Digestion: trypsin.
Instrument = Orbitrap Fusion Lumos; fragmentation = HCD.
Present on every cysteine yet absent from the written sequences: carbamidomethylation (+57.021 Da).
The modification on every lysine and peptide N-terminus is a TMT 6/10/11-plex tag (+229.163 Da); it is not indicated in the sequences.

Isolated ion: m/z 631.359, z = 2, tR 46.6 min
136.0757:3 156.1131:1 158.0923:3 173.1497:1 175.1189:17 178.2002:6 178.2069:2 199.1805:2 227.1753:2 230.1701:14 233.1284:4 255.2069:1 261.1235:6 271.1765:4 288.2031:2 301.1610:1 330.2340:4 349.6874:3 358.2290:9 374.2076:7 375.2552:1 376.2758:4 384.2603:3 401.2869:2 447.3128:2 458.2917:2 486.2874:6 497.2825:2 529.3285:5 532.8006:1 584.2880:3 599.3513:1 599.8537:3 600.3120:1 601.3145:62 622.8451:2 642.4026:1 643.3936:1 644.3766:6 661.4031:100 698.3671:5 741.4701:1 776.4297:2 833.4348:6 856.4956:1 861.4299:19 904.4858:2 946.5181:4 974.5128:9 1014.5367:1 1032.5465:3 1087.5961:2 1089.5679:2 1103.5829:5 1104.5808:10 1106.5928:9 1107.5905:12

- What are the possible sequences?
  * QQDPYLLR (confidence 0.99)

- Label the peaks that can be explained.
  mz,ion
136.0757,imm(Y)
158.0923,y1-NH3
175.1189,y1
199.1805,LL-CO internal
227.1753,LL internal
230.1701,whole tag
233.1284,PY-CO internal
261.1235,PY internal
271.1765,y2-NH3
288.2031,y2
330.2340,a1
358.2290,b1
374.2076,PYL internal
384.2603,y3-NH3
401.2869,y3
458.2917,a2
486.2874,b2
584.2880,b3-NH3
601.3145,b3
622.8451,prec-NH3(2+)
644.3766,y5-NH3
661.4031,y5
698.3671,b4
776.4297,y6
833.4348,a5
861.4299,b5
904.4858,y7
946.5181,a6
974.5128,b6
1087.5961,b7